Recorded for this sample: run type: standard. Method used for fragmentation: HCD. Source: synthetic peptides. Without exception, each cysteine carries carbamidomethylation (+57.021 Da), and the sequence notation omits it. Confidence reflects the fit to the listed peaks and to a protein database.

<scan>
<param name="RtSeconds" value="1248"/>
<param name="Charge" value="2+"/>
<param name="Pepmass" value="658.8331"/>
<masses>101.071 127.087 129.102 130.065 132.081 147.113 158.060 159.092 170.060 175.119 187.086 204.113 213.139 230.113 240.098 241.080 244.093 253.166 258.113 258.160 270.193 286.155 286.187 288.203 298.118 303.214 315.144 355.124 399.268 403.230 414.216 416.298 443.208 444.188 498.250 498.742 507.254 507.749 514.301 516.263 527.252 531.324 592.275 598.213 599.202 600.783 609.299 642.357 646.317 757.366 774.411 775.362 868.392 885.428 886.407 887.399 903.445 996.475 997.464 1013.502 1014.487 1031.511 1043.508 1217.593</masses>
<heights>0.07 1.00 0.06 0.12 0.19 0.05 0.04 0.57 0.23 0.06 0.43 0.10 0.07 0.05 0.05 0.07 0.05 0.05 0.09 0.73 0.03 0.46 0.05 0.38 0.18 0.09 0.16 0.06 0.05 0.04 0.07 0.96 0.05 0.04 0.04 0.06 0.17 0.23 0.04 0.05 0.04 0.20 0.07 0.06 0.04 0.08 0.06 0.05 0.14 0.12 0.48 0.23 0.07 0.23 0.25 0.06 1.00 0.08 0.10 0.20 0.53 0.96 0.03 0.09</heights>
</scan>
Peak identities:
mz,ion
147.113,y1 +K
303.214,y2 +R
416.298,y3 +L
531.324,y4 +D
774.411,y6 +NE
903.445,y7 +E
1031.511,y8 +Q
516.263,y8++
1217.593,y9 +W
609.299,y9++
286.155,b2 +VW
414.216,b3 +Q
129.102,y1-H2O
286.187,y2-NH3
399.268,y3-NH3
514.301,y4-NH3
642.357,y5-H2O
1013.502,y8-H2O
1014.487,y8-NH3
507.254,y8-H2O++
507.749,y8-NH3++
600.783,y9-NH3++
258.160,a2
244.093,int EN
270.193,int LR
315.144,int WQ
444.188,int WQE
101.071,imm(Q)
159.092,imm(W)
Candidate: VWQENEDLRK
Reliability: 99%
Next best: -
PTMs: none
Calculated mass: 1315.6521 Da
Error: -0.3 ppm
Neutral mass: 1315.652 Da
Order taken from the database: N5-E6